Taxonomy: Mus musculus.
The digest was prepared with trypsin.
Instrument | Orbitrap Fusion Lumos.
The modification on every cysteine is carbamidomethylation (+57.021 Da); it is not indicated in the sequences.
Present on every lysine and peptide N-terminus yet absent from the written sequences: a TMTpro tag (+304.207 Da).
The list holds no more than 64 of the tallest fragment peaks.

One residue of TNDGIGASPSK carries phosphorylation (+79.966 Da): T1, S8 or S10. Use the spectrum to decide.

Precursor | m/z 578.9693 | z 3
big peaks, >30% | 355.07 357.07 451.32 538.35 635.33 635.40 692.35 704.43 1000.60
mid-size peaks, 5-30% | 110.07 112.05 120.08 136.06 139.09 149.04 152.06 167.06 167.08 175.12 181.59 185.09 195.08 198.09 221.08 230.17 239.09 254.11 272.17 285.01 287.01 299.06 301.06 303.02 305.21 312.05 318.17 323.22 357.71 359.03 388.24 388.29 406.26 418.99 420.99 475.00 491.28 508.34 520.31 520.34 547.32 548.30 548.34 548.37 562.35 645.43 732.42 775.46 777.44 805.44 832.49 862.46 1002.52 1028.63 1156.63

The position is S8, as in TNDGIGAS[+79.9663]PSK. ion(s): y2 at 538.35 and y3 at 635.40 | fits: S8 | does not fit: S10. Evidence: b3 at 635.33, b4 at 692.35 and b5 at 805.44. Fits S8. Does not fit T1.

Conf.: 99%
What each peak is:
167.08  internal-PS-H2O
185.09  internal-PS
305.21  intact tag
388.24  y5-H3PO4²⁺
406.26  b1
451.32  y1
520.31  b2
520.34  y2-H2O
538.35  y2
635.33  b3
635.40  y3
692.35  b4
704.43  y4-H3PO4
775.46  y5-H3PO4
777.44  a5
805.44  b5
832.49  y6-H3PO4
862.46  b6
1002.52  b8-H3PO4